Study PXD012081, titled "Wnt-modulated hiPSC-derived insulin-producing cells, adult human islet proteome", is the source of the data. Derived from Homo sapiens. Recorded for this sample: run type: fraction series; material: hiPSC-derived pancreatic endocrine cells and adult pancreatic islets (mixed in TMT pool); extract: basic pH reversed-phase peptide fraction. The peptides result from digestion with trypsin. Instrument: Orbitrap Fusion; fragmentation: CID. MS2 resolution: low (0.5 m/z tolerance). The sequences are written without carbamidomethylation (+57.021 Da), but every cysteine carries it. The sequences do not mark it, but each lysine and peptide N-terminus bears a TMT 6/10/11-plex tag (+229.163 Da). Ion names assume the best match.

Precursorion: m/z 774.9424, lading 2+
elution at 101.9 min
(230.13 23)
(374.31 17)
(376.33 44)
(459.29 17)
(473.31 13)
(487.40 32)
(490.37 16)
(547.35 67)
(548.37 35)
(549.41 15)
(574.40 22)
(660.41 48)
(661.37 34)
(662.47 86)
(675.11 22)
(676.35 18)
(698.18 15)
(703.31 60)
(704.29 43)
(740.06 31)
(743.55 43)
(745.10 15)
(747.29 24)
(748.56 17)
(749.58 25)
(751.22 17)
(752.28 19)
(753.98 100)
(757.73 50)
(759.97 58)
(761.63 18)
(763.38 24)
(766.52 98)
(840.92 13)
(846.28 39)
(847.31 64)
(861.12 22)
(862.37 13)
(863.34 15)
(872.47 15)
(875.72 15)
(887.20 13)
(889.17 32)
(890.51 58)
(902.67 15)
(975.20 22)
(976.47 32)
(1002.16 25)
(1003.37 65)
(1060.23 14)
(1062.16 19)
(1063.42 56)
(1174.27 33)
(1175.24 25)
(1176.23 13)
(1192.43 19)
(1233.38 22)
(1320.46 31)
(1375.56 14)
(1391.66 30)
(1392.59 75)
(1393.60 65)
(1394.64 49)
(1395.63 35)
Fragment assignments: 376.33 (y1), 490.37 (y2), 547.35 (y3), 660.41 (y4), 846.28 (y5), 374.31 (b2), 487.40 (b3), 574.40 (b4), 703.31 (b5), 473.31 (y2-NH3), 459.29 (a3)
Sequence: SGLSEWLGNK
Certainty: almost certain, 99%
Modified residues: only the fixed ones; Formula: C64[13C]8H115N15[15N]2O20; Calculated mass: 1547.8713 Da; Precursor error: -0.7 ppm; Cleavages seen: 8 of 9; Organism: Homo sapiens; Observed mass: 1547.870 Da